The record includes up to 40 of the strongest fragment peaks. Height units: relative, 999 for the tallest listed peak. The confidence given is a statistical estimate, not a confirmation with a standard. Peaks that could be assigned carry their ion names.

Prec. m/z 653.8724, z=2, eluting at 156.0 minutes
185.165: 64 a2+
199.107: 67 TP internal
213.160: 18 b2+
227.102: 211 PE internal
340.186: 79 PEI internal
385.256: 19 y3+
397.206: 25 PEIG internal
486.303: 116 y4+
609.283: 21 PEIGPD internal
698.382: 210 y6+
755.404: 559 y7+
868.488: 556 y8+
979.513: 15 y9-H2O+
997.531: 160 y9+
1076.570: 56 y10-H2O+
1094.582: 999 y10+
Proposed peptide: LVPEIGPDTPLR
How sure: firm
Elemental formula: C59H99N15O18; Precursor mass error: +0.8 ppm; Peptide ends: one end was not made by the enzyme

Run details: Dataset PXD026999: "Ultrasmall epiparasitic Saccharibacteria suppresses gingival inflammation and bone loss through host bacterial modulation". The material is from Schaalia odontolytica. The sample: material: cell wall; medium: brain heart infusion (BHI) broth; time: 24 h growth; extract: mutanolysin-released cell wall proteins. Digestion: trypsin. The mass spectrometer was Orbitrap Fusion.